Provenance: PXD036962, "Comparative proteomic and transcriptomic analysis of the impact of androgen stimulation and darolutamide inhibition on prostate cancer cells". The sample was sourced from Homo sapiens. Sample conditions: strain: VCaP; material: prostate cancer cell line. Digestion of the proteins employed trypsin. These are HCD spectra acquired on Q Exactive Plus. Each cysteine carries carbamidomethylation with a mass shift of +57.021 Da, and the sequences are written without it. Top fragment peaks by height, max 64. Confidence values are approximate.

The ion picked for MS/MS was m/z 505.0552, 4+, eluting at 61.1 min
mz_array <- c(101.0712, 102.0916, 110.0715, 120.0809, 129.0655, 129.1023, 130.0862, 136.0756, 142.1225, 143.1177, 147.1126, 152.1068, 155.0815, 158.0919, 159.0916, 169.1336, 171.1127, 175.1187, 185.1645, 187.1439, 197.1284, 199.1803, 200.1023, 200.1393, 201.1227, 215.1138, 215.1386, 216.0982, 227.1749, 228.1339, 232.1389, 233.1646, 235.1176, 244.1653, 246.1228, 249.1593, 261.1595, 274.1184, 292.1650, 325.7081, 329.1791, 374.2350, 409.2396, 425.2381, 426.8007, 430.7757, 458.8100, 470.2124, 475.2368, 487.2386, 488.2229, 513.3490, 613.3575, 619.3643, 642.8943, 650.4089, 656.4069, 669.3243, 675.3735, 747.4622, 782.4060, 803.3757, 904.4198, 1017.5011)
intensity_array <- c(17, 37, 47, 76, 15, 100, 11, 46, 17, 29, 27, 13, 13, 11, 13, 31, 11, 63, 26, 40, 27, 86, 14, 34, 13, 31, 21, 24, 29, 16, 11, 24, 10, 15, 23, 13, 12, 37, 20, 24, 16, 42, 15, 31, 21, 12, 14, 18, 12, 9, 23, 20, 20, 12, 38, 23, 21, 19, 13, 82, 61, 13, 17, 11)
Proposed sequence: LTNIYKPVLDIPHLRPK - confident, 99%
Modified residues: none
Chemical formula: C95H157N25O23
Monoisotopic mass: 2016.1884 Da
Error: +1.6 ppm
Cleavages seen: 9 of 16
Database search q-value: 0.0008
Observed mass: 2016.192 Da
Order taken from the database: L1-T2, I4-K6, P7-D10, L14-R15
Peak annotations:
* 110.0715 = imm. H
* 129.1023 = y1-H2O
* 130.0862 = y1-NH3
* 136.0756 = imm. Y
* 147.1126 = y1
* 187.1439 = a2
* 197.1284 = b2-H2O
* 215.1386 = b2
* 244.1653 = y2
* 325.7081 = y5++
* 329.1791 = b3
* 374.2350 = y6++
* 425.2381 = b4-NH3
* 430.7757 = y7++
* 513.3490 = y4
* 642.8943 = y11++
* 650.4089 = y5
* 747.4622 = y6